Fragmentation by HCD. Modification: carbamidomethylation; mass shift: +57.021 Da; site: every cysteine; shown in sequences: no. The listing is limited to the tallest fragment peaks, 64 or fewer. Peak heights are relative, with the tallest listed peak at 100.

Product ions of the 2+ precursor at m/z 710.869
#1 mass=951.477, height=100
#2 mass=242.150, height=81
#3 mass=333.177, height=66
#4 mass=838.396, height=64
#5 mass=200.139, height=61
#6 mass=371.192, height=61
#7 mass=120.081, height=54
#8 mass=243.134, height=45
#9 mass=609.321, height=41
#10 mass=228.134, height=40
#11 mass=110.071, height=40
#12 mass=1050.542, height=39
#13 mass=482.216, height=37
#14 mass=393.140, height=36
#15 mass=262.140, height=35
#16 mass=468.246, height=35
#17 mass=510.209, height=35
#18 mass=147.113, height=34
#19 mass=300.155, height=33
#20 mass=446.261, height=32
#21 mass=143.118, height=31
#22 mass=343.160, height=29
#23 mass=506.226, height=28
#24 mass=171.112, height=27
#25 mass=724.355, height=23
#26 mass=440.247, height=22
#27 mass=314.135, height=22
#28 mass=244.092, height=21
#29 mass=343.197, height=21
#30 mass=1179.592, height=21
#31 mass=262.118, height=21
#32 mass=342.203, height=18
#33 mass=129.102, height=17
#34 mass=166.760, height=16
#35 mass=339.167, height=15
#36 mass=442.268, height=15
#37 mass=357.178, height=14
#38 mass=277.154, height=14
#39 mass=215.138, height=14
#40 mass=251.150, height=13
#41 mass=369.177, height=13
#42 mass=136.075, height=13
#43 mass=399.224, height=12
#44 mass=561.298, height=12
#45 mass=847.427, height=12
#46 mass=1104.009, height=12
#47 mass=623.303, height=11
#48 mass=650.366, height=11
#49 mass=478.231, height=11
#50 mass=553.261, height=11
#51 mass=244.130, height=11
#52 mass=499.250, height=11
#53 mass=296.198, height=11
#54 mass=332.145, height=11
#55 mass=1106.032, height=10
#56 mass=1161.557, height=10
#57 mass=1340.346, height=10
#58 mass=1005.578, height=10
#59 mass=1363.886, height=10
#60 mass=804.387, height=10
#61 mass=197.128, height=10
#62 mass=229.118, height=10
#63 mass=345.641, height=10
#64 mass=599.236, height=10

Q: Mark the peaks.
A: 147.113 (y1), 262.140 (y2), 333.177 (y3), 446.261 (y4), 609.321 (y5), 724.355 (y6), 838.396 (y7), 951.477 (y8), 1050.542 (y9), 1179.592 (y10), 242.150 (b3), 371.192 (b4), 129.102 (y1-H2O), 244.130 (y2-H2O), 343.197 (a4), 300.155 (GLQ(deam) internal), 342.203 (LQ(deam)V internal), 343.160 (LND internal), 393.140 (NDY internal), 399.224 (GLQ(deam)V internal), 506.226 (LNDY internal), 136.075 (immonium Y)

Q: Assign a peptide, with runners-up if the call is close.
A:
#1 AGLQ(deam)VLNDYLADK (almost certain, 99%)

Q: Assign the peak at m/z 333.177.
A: Peak m/z 333.177 -> y3: the last 3 residues (ADK), charge 1+.